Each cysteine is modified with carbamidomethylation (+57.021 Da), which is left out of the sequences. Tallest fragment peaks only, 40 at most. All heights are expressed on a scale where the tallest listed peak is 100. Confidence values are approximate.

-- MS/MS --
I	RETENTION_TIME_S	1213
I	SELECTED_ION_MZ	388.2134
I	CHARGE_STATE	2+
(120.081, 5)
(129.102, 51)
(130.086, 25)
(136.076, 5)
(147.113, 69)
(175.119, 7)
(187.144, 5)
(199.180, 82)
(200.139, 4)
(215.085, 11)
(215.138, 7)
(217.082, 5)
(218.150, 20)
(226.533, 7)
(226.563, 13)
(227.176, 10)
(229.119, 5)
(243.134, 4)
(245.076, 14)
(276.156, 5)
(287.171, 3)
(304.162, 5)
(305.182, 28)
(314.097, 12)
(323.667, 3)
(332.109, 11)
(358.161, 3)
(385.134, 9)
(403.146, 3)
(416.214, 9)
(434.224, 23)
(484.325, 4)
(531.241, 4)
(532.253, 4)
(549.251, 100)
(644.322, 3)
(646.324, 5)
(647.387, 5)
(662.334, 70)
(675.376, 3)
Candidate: LLDESAK, 99%
Formula: C33H58N8O13 | Mass error: -0.1 ppm | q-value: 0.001 | Protein match: Small ribosomal subunit protein uS10 (rpsJ, H9UD98) | Organism: Fervidobacterium pennivorans | Precursor neutral mass: 774.412 Da
Peak identities: y1-H2O+ (129.102), y1-NH3+ (130.086), y1+ (147.113), a2+ (199.180), y2-H2O+ (200.139), int(ES) (217.082), y2+ (218.150), b2+ (227.176), int(LD) (229.119), int(DE) (245.076), y3-H2O+ (287.171), y3+ (305.182), int(DES-H2O) (314.097), int(DES) (332.109), int(LDE) (358.161), int(DESA) (403.146), y4-H2O+ (416.214), y4+ (434.224), y5-H2O+ (531.241), y5+ (549.251), y6-H2O+ (644.322), y6+ (662.334)

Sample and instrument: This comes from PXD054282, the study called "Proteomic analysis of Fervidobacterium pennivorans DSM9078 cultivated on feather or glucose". The sample comes from Fervidobacterium pennivorans DSM 9078. Conditions of this sample: strain: DSM 9078; genome: CP003260. Proteolytic enzyme: trypsin. What were the spectra measured on? Orbitrap Exploris 480.